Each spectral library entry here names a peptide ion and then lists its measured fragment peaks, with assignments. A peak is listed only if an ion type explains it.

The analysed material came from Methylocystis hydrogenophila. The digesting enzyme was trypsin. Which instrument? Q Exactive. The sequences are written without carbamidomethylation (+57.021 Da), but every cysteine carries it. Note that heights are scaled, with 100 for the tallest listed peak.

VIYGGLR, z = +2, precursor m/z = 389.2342
72.082	53	imm V
86.097	100	imm L/I
112.087	2	imm R-NH3
136.076	20	imm Y
143.118	3	internal GL-CO
158.093	3	y1-NH3
171.114	3	internal GL
175.119	24	y1
185.165	80	a2
213.160	16	b2
271.177	2	y2-NH3
278.116	3	internal YGG
283.160	2	y5 2+
328.200	1	y3-NH3
345.225	4	y3
385.223	3	y4-NH3
391.200	2	internal IYGG
402.246	19	y4
565.310	89	y5
678.393	7	y6
Estimated confidence: almost certain, 98%

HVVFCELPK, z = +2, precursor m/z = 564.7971
84.045	6	imm E-H2O
84.081	17	imm K-NH3
86.097	44	imm L/I
101.108	4	imm K
102.055	7	imm E
110.072	96	imm H
120.081	9	imm F
129.102	24	y1-H2O
130.086	7	y1-NH3
133.044	3	imm C(cam)
147.113	18	y1
209.140	100	a2
226.155	18	y2-H2O
237.135	68	b2
244.166	84	y2
290.080	6	internal CE
308.108	3	internal FC
318.192	16	b3-H2O
322.156	2	b5 2+
336.203	15	b3
357.250	10	y3
403.165	6	internal CEL
407.175	4	internal VFC
437.148	6	internal FCE
483.272	6	b4
486.293	3	y4
536.217	10	internal VFCE
550.234	6	internal FCEL
555.791	2	p-H2O 2+
615.308	13	a5
643.303	4	b5
646.321	6	y5
793.393	13	y6
857.433	6	a7
885.427	15	b7
892.459	50	y7
991.527	18	y8
Estimated confidence: almost certain, 99%

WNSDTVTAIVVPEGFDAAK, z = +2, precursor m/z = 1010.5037
159.092	14	imm W
202.082	2	internal NS
218.150	2	y2
284.102	10	b2-NH3
286.103	2	internal SDT-H2O
289.187	4	y3
301.128	10	b2
304.113	2	internal SDT
317.109	2	internal NSD
371.135	1	b3-NH3
385.245	3	internal VTAI
388.161	4	b3
404.214	4	y4
418.157	3	internal NSDT
431.195	2	internal PEGF
485.177	2	b4-H2O
486.162	7	b4-NH3
503.188	6	b4
546.218	9	internal PEGFD
551.282	2	y5
586.224	4	b5-H2O
587.211	4	b5-NH3
604.235	4	b5
608.303	10	y6
617.256	4	internal PEGFDA
675.309	2	a6
685.293	4	b6-H2O
686.278	4	b6-NH3
703.304	5	b6
737.349	2	y7
786.344	3	b7-H2O
804.354	1	b7
816.388	5	y8-H2O
834.398	100	y8
857.375	4	b8-H2O
858.365	4	b8-NH3
875.390	4	b8
915.462	2	y9-H2O
933.467	32	y9
970.463	3	b9-H2O
971.451	4	b9-NH3
988.470	4	b9
1032.536	33	y10
1069.536	2	b10-H2O
1087.541	2	b10
1145.619	24	y11
1216.657	18	y12
1317.704	33	y13
1416.773	8	y14
1517.818	3	y15
1632.844	2	y16
1719.885	4	y17
Estimated confidence: almost certain, 99%

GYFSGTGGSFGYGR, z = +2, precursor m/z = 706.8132
120.081	100	imm F
131.082	2	internal GT-CO
136.076	25	imm Y
158.093	2	y1-NH3
159.077	3	internal GT
175.119	8	y1
193.097	47	a2
207.113	10	internal FS-CO
217.098	2	internal FS-H2O
221.092	32	b2
232.141	10	y2
235.108	13	internal FS
274.118	5	internal FSG-H2O
292.130	2	internal FSG
350.151	2	b3-H2O
368.161	11	b3
393.178	2	internal FSGT
395.204	3	y3
437.185	2	b4-H2O
442.207	3	y9-H2O 2+
452.225	13	y4
455.192	3	b4
470.717	8	y10-H2O 2+
514.234	7	y11-H2O 2+
587.768	6	y12-H2O 2+
599.293	10	y5
686.326	9	y6
697.814	3	p-H2O 2+
743.347	18	y7
782.358	2	y8-H2O
800.368	48	y8
901.416	24	y9
940.427	6	y10-H2O
958.438	53	y10
1027.460	12	y11-H2O
1045.470	65	y11
1174.523	3	y12-H2O
1192.539	15	y12
Estimated confidence: almost certain, 99%

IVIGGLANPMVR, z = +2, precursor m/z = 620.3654
86.097	100	imm L/I
87.056	2	imm N
104.053	3	imm M
143.118	7	internal IG-CO
157.134	4	internal LA-CO
171.113	9	internal IG
175.119	17	y1
185.129	4	internal LA
185.165	95	a2
213.160	79	b2
228.134	15	internal IGG
242.149	3	internal GLA
270.181	1	internal VIG
274.187	2	y2
299.173	6	internal LAN
326.244	3	b3
327.203	5	internal VIGG
341.219	5	internal IGGL
383.269	2	b4
412.294	1	a5
440.287	2	b5
485.257	4	y4-NH3
502.281	25	y4
514.287	4	y10 2+
599.296	1	y5-NH3
616.323	18	y5
687.360	37	y6
800.447	10	y7
857.465	28	y8
914.487	98	y9
1027.571	81	y10
1126.646	5	y11
Estimated confidence: almost certain, 99%